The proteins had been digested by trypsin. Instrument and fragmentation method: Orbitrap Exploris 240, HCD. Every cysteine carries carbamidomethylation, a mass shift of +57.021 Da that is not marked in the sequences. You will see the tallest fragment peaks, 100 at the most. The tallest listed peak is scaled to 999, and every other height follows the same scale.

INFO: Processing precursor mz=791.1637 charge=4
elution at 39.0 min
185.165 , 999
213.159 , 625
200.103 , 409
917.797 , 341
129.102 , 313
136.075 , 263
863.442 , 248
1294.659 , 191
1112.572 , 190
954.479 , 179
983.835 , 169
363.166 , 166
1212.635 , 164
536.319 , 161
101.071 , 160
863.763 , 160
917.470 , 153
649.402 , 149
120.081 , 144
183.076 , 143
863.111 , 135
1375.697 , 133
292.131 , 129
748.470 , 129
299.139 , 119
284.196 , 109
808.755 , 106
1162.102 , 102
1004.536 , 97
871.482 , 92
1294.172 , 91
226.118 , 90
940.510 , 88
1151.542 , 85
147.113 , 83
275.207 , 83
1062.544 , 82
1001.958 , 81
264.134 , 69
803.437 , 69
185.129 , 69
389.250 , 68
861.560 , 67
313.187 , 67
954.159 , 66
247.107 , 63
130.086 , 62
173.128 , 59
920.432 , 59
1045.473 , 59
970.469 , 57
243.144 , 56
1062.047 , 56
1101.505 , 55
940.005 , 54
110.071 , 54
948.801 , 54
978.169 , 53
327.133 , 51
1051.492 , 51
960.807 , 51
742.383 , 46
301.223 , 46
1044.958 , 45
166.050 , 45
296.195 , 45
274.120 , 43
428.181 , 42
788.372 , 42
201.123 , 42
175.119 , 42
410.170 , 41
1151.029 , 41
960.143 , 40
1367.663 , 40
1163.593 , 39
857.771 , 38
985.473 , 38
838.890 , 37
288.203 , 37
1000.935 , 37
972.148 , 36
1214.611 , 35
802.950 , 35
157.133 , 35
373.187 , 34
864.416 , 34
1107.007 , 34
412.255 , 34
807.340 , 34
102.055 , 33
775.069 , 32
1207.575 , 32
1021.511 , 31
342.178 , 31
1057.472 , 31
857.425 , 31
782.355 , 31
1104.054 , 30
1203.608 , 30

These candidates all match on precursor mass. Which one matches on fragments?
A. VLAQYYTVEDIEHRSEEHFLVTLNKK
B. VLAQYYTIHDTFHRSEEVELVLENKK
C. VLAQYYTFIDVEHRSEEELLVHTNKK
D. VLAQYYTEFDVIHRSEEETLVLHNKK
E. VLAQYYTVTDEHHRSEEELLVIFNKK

VLAQYYTVTDEHHRSEEELLVIFNKK, choice E. Matching b and y ions: 18 for A, 18 for B, 18 for C, 17 for D and 30 for E.

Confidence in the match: 0.99
Peaks accounted for:
185.165 → a2
213.159 → b2
200.103 → AQ internal
917.797 → y22^3 M+1
129.102 → y1-H2O
136.075 → Y immonium
863.442 → y21^3 M+1
1112.572 → y18^2
983.835 → y24^3
363.166 → AQY internal
1212.635 → y20^2
536.319 → y4
101.071 → Q immonium
917.470 → y22^3
649.402 → y5
120.081 → F immonium
863.111 → y21^3
1375.697 → y22^2
292.131 → QY internal
748.470 → y6
299.139 → YY-CO internal
284.196 → b3
808.755 → y20^3
1162.102 → y19^2
1004.536 → y16^2
871.482 → y14^2
1294.172 → y21^2
940.510 → y15^2 M+1
147.113 → y1
275.207 → y2
1062.544 → y17^2 M+1
264.134 → QY-CO internal
185.129 → LA internal
389.250 → y3
861.560 → y7
313.187 → LAQ internal
130.086 → y1-NH3
173.128 → TV-CO internal
243.144 → NK internal
1062.047 → y17^2
940.005 → y15^2
110.071 → H immonium
327.133 → YY internal
428.181 → YYT internal
201.123 → TV internal
410.170 → YYT-H2O internal
1151.029 → b19^2
960.143 → y23^3
802.950 → y13^2
157.133 → LA-CO internal
412.255 → b4
102.055 → E immonium
775.069 → y19^3
1207.575 → b20^2
1021.511 → y25^3
857.425 → b14^2
1104.054 → y18-NH3^2
1203.608 → y20-H2O^2